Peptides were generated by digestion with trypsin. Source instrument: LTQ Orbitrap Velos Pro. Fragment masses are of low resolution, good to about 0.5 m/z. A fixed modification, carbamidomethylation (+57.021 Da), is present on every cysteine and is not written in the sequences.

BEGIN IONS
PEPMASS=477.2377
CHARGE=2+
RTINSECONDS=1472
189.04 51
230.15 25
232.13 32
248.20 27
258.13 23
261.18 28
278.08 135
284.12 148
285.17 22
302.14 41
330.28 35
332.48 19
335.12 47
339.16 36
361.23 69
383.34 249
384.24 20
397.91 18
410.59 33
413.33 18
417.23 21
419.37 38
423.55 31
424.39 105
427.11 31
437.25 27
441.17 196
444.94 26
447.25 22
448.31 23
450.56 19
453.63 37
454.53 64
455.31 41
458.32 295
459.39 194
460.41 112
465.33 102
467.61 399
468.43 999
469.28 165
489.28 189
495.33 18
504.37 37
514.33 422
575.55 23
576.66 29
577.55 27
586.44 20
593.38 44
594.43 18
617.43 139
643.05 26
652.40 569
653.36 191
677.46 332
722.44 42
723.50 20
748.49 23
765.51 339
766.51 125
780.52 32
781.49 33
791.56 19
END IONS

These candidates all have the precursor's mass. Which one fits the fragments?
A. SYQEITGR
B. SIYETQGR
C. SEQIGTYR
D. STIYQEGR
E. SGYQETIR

D = STIYQEGR. Ion types: b and y; matched: 3 for A, 3 for B, 2 for C, 11 for D and 0 for E.

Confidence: 0.99
Fragment ions:
468.43	p-H2O^2
652.40	y5
765.51	y6
383.34	y6^2
653.36	y5+i
489.28	y4
284.12	b3-H2O
766.51	y6+i
465.33	b4
361.23	y3
593.38	b5
722.44	b6
232.13	y2
748.49	y6-NH3
447.25	b4-H2O
723.50	b6+i
594.43	b5+i